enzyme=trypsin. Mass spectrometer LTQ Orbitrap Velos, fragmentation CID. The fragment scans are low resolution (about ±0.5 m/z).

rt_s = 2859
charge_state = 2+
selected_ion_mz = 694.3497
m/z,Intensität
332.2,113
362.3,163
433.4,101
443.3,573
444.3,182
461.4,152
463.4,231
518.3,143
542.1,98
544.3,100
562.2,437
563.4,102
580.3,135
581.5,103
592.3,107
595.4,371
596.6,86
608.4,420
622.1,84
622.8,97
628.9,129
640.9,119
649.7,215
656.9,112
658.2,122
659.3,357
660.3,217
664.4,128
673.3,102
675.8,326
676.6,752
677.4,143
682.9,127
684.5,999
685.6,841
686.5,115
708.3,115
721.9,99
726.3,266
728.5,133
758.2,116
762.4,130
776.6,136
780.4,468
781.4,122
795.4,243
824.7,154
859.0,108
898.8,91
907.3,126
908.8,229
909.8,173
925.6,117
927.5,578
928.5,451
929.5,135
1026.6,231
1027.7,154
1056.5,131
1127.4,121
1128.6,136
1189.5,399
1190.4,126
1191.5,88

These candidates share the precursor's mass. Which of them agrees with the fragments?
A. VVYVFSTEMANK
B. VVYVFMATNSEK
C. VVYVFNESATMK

Candidate A, VVYVFSTEMANK. The b and y ion matches total 14 for A, 9 for B and 9 for C.

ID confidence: 0.99
Explained peaks:
332.2	y3
362.3	b3
433.4	a4
443.3	b4-H2O
444.3	b4-H2O iso1
461.4	b4
463.4	y4
580.3	a5
592.3	y5
595.4	y10^2
608.4	b5
762.4	y7-H2O
780.4	y7
781.4	y7 iso1
925.6	b8
927.5	y8
1026.6	y9
1027.7	y9 iso1
1056.5	b9
1189.5	y10
1190.4	y10 iso1